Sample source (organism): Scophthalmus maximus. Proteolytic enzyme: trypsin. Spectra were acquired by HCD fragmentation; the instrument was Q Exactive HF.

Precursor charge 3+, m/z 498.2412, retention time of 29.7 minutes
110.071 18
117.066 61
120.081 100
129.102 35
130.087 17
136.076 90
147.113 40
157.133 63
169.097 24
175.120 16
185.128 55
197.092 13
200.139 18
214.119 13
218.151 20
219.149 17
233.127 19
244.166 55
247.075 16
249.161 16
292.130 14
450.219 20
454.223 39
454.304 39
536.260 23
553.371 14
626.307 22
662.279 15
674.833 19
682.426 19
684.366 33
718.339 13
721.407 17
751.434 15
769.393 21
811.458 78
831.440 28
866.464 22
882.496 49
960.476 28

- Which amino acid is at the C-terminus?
  Lysine (K).

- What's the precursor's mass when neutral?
  Evaluating 3 × (m/z − 1.00728) gives 1491.702 Da.

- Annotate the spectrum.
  {"147.113": "y1", "218.151": "y2", "684.366": "y6", "831.440": "y7", "960.476": "y8", "626.307": "y10(2+)", "674.833": "y11(2+)", "662.279": "b5", "129.102": "y1-H2O", "130.087": "y1-NH3", "200.139": "y2-H2O", "536.260": "y9-NH3(2+)", "117.066": "a1", "214.119": "a2", "157.133": "internal LA-CO", "185.128": "internal LA", "292.130": "internal YQ", "110.071": "H immonium", "120.081": "F immonium", "136.076": "Y immonium"}

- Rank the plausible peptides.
  (+57.02)-SPYQEFTDHLAK (strong, 90%)

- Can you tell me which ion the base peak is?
  The identity of the m/z 120.081 peak is F immonium: the immonium ion of phenylalanine.

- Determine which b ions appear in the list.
  b5.